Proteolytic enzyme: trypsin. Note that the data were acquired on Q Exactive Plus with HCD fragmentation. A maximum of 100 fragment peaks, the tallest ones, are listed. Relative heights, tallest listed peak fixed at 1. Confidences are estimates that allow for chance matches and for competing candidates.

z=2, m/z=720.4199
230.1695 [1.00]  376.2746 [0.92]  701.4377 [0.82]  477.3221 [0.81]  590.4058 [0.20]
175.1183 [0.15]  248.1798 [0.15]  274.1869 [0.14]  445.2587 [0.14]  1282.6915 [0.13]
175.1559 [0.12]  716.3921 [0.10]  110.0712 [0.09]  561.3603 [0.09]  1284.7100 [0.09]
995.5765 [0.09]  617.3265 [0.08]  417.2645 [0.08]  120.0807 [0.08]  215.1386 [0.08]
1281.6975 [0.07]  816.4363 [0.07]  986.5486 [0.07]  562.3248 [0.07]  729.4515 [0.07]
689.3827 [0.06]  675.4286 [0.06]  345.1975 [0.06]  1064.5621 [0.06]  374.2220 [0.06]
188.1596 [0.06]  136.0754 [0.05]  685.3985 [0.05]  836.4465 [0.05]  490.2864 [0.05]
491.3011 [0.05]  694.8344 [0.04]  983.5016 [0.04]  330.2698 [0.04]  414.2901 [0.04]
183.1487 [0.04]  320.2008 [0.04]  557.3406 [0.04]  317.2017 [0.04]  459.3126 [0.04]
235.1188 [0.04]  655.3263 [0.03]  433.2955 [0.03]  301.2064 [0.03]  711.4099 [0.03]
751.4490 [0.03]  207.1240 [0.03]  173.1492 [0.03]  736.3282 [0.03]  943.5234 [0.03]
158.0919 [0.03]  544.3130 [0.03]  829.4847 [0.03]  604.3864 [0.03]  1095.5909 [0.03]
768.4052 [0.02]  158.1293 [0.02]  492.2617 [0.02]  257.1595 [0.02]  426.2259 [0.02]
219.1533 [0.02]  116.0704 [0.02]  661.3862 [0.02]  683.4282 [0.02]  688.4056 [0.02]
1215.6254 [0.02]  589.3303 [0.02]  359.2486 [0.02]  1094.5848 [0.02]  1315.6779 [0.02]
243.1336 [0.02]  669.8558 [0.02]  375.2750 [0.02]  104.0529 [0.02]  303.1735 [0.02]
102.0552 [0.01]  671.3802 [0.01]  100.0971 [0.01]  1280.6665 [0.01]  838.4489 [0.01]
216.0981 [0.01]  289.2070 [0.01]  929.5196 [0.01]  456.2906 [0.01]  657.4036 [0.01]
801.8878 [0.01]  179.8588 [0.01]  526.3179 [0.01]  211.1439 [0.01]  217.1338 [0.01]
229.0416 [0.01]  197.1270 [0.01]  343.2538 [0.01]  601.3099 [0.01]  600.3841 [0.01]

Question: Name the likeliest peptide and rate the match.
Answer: [TMT6plex]-SGAPFFIDK[TMT6plex] (99%)

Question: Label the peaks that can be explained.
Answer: 120.0807 (immonium F) | 230.1695 (cleaved tag) | 289.2070 (a1) | 317.2017 (b1) | 359.2486 (y1-NH3) | 374.2220 (b2) | 376.2746 (y1) | 417.2645 (a3) | 445.2587 (b3) | 491.3011 (y2) | 562.3248 (y8++) | 604.3864 (y3) | 661.3862 (a5) | 671.3802 (b5-H2O) | 689.3827 (b5) | 711.4099 (prec-H2O++) | 751.4490 (y4) | 836.4465 (b6) | 995.5765 (y6) | 1064.5621 (b8)

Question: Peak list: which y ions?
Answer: y1, y2, y3, y4, y6 and y8.

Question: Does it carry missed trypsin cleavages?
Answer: No missed sites.